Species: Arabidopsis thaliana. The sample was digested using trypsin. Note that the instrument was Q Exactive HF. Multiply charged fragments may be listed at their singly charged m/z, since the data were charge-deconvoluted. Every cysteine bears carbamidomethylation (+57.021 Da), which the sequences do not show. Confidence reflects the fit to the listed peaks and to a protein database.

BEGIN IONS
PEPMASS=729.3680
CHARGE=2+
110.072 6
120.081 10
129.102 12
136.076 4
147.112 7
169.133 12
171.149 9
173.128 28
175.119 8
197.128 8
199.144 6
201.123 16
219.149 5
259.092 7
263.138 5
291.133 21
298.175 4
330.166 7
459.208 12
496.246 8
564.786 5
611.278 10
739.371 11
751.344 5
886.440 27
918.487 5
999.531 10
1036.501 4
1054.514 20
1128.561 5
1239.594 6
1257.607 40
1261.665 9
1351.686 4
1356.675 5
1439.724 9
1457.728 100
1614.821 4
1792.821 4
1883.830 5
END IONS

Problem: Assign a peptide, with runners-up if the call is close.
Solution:
  TVEEIFKDYSAR | 0.99

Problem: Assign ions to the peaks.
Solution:
175.119,y(1)
496.246,y(4)
611.278,y(5)
739.371,y(6)
886.440,y(7)
999.531,y(8)
1128.561,y(9)
564.786,y(9)(2+)
1257.607,y(10)
1356.675,y(11)
201.123,b(2)
330.166,b(3)
459.208,b(4)
1239.594,y(10)-H2O
173.128,a(2)
1457.728,precursor
259.092,int. EE
120.081,imm F
136.076,imm Y

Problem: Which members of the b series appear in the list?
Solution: b2, b3 and b4.

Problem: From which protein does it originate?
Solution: PHD finger protein ALFIN-LIKE 2 (AL2, Q9SRM4), residues 12 to 23.

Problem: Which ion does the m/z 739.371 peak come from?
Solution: Assignment for m/z 739.371: y(6), i.e. the last 6 residues (KDYSAR), charge 1+.